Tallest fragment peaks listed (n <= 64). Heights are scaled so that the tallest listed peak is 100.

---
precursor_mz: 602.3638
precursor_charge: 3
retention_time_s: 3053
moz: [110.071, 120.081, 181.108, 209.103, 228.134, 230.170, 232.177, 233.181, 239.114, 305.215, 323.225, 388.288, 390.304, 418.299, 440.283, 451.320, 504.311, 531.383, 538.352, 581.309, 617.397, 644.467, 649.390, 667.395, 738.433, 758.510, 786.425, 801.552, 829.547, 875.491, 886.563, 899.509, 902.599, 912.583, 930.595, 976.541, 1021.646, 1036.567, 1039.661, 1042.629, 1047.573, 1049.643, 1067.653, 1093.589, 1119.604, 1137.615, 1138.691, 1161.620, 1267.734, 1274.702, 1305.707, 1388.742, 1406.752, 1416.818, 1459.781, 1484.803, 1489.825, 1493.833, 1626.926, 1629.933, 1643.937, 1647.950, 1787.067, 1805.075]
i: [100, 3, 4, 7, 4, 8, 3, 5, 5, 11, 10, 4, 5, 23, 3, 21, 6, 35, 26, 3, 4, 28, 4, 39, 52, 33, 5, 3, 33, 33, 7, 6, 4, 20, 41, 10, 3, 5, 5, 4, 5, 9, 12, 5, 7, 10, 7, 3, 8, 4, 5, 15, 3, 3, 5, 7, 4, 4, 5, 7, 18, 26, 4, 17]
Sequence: [TMTpro]-LILNATHAESK[TMTpro] [99%]
Formula: C68[13C]14H139N17[15N]4O23; Monoisotopic mass: 1804.0704 Da; Mass error: -0.4 ppm; Explained intensity: 75%; From protein: 14-3-3 protein beta/alpha (Ywhab, P35213); Species: Rattus norvegicus; Specificity: one end was not made by the enzyme; Residues whose order the peaks leave open: none
Marked peaks:
- 110.07: immonium H
- 738.43: y4
- 930.60: b6
- 667.40: y3
- 531.38: b2
- 758.51: b4
- 829.55: b5
- 875.49: y5
- 644.47: b3
- 538.35: y2
- 418.30: b1
- 451.32: y1
- 912.58: b6-H2O
- 1805.08: precursor
- 1067.65: b7
- 305.22: whole tag
- 976.54: y6
- 1049.64: b7-H2O
- 1267.73: b9
- 209.10: int(HA)
- 1138.69: b8
- 1039.66: a7
- 239.11: int(TH)
- 1047.57: y7
- 390.30: a1
- 1274.70: y9
- 902.60: a6
- 649.39: y3-H2O
- 181.11: int(HA-CO)
- 228.13: int(LN)
- 1161.62: y8
- 801.55: a5
- 581.31: y8^2

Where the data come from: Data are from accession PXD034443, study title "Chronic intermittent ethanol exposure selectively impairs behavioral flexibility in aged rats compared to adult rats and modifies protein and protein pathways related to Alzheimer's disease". Organism: Rattus norvegicus. Recorded for this sample: material: hippocampus; time: aged (70 weeks old at start); tmt mix: ethanol gavage and water gavage rats; fraction: 14. The sample was digested using trypsin. MS instrument: Q Exactive HF.